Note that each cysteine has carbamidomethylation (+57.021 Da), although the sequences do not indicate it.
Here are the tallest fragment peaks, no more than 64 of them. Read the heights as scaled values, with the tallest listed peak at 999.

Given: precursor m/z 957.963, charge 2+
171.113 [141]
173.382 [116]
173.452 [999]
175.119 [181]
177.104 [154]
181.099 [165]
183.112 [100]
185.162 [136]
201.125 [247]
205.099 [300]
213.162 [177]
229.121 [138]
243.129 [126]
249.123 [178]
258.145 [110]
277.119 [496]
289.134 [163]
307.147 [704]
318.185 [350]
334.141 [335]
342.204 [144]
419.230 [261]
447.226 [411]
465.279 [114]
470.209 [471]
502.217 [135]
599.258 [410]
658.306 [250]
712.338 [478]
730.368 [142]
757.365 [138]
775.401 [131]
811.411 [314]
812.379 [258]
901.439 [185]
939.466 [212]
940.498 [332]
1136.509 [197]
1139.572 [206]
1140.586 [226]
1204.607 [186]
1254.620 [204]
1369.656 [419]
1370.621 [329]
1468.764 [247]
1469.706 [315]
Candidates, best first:
1) LGFEVDDAEKVIEYCK, probability 99%
Modifications: only the fixed ones
Elemental formula: C85H131N19O29S
Theoretical neutral mass: 1913.9081 Da
Backbone bonds with an ion: 12 of 15
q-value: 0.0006
Protein: Alanine racemase (alr, Q8RGA2)
Organism: Fusobacterium nucleatum
Ions assigned:
307.147 → y2
470.209 → y3
599.258 → y4
712.338 → y5
811.411 → y6
1139.572 → y9
1254.620 → y10
1369.656 → y11
901.439 → y15^2
171.113 → b2
318.185 → b3
447.226 → b4
289.134 → y2-18
419.230 → a4
334.141 → int GFE
342.204 → int VIE

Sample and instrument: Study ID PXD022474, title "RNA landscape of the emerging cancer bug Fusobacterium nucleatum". Origin (species): Fusobacterium nucleatum subsp. nucleatum ATCC 23726. The study maps the RNA landscape of Fusobacterium nucleatum and tests the regulatory sRNA FoxI by proteomics. Total protein or outer membrane fractions were analysed from bacteria carrying an empty vector, a FoxI overexpression plasmid, or a plasmid expressing the mutant FoxI-3C, with a gel region of interest analysed. Digestion of the proteins employed trypsin. Instrument: Orbitrap Fusion, HCD.